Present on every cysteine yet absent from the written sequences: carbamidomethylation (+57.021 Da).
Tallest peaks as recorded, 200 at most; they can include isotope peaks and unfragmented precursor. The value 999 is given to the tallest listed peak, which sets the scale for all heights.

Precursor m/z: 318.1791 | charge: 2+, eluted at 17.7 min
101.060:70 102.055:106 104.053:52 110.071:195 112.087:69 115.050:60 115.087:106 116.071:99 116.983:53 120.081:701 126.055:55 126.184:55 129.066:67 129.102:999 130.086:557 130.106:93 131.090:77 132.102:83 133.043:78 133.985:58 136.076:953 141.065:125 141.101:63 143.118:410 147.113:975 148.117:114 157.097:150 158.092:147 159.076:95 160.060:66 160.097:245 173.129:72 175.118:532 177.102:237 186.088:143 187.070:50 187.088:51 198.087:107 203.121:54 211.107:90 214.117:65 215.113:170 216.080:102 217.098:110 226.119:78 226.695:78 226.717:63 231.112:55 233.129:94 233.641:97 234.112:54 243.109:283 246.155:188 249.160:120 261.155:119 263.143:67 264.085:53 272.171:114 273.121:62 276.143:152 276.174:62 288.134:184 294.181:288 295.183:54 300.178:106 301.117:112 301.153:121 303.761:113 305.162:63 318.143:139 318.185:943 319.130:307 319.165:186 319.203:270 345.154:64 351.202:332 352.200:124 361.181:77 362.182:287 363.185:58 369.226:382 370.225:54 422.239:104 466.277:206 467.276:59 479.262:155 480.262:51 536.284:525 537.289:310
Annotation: 147.113 (y1 +K); 294.181 (y2 +F); 351.202 (y3 +G); 422.239 (y4 +A); 479.262 (y5 +G); 536.284 (y6 +G); 157.097 (b2 +VG); 214.117 (b3 +G); 130.086 (y1-NH3); 129.102 (a2); 186.088 (int(GGA)); 243.109 (int(GGAG)); 120.081 (imm F); 130.106 (a2 isotope); 131.090 (y1-NH3 isotope); 148.117 (y1 isotope); 295.183 (y2 isotope); 480.262 (y5 isotope); 537.289 (y6 isotope)
Possible peptides: {"VGGAGFK": "firm, 99%"}
Mods: none; Molecular formula: C29H46N8O8; Error: -0.3 ppm; Cleavages seen: 6 of 6; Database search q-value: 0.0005; From protein: 3'(2'),5'-bisphosphate nucleotidase 1 (Dmel\CG7789, Q9VAG9); Protein positions: 214-220; Residues the ladder does not order: none

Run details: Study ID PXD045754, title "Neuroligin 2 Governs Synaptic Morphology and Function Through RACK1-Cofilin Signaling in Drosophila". The specimen is from Drosophila melanogaster. Pull-down of protein complexes from Drosophila adult head lysates with GFP-Trap agarose or GST antibody plus Protein A/G agarose; trypsin digestion; LC-MS/MS on Q Exactive; searched against UniProt Drosophila proteins. Sample details: extract: affinity pull-down. The enzyme used for digestion was trypsin. The measurements used Q Exactive as the mass spectrometer and HCD for fragmentation.